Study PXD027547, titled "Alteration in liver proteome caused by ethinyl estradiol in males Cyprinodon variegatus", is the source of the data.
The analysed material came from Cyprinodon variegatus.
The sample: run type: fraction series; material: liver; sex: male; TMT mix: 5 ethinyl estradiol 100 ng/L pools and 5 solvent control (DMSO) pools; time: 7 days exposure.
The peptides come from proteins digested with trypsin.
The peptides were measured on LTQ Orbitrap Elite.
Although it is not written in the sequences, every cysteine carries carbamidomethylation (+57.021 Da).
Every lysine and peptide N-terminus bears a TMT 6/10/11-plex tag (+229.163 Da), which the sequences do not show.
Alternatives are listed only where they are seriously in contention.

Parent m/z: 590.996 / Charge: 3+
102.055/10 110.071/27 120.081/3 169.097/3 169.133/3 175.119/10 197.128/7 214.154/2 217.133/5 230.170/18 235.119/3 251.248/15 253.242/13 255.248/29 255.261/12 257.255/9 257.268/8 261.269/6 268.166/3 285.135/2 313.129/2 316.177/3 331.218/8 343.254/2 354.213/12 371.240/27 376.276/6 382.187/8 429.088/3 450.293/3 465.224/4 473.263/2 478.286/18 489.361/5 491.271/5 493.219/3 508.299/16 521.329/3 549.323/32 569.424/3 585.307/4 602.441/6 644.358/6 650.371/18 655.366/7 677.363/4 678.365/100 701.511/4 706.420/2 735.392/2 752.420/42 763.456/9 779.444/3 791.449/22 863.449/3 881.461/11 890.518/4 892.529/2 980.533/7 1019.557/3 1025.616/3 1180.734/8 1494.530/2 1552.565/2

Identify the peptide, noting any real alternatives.
TFAEIVEPFHPVR
Chance of being right: 99%

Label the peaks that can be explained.
102.06 = imm. E, 110.07 = imm. H, 120.08 = imm. F, 169.13 = int(PV-CO), 175.12 = y1, 197.13 = int(PV), 230.17 = tag ion, 235.12 = int(HP), 285.14 = int(FH), 331.22 = b1, 354.21 = y3-NH3, 371.24 = y3, 382.19 = int(PFH), 450.29 = a2, 478.29 = b2, 491.27 = y4-NH3, 508.30 = y4, 521.33 = a3, 549.32 = b3, 650.37 = a4, 655.37 = y5, 678.37 = b4, 735.39 = y6-NH3, 752.42 = y6, 763.46 = a5, 791.45 = b5, 863.45 = y7-H2O, 881.46 = y7, 890.52 = b6, 980.53 = y8, 1019.56 = b7

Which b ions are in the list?
b1, b2, b3, b4, b5, b6 and b7.

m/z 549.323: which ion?
That's b3 at m/z 549.323, in other words the first 3 residues (TFA), charge 1+.

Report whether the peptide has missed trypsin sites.
Count: 0.